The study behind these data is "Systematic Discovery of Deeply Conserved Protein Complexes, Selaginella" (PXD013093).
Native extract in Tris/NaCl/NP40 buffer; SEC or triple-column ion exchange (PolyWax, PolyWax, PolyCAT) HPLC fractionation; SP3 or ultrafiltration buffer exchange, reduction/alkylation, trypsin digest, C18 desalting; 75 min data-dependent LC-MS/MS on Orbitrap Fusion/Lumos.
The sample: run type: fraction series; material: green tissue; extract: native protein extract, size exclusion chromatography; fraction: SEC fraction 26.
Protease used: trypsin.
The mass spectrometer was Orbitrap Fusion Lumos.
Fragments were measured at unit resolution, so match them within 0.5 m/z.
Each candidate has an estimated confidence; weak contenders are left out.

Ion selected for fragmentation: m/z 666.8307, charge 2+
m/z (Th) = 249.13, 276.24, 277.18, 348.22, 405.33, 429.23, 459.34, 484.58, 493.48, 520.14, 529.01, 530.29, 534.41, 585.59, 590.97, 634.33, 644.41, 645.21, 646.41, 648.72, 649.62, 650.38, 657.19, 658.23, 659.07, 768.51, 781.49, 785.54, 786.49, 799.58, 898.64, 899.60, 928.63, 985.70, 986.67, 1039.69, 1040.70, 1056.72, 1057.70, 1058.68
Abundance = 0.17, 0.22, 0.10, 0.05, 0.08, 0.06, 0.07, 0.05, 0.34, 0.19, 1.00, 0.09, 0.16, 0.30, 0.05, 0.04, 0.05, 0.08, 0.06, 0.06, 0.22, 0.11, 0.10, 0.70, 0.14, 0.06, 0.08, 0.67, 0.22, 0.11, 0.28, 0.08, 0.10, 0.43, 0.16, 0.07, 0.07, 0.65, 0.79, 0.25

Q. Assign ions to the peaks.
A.
y2 +TR	276.24
y3 +E	405.33
y4 +E	534.41
y6 +NH	785.54
y7 +L	898.64
y8 +S	985.70
y8^2+	493.48
y9 +A	1056.72
y9^2+	529.01
y10^2+ +L	585.59
b3 +YLA	348.22
b7	799.58
b8 +E	928.63
b9 +E	1057.70
y6-17	768.51
y8-18^2+	484.58
b6-18	644.41
b7-18	781.49
p-18^2+	658.23
y6 isotope	786.49
y7 isotope	899.60
y8 isotope	986.67
b9 isotope	1058.68

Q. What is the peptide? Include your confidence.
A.
  YLASLNHEETR (near certain)

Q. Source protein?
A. Porphobilinogen deaminase, chloroplastic (SELMODRAFT_447969, D8T3U1), residues 258 to 268; number of other genes with the same peptide: 1.

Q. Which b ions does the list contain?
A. b3, b7, b8 and b9.

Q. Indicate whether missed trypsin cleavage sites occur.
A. The peptide contains none.

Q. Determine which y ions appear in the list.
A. y2, y3, y4, y6, y7, y8, y9 and y10.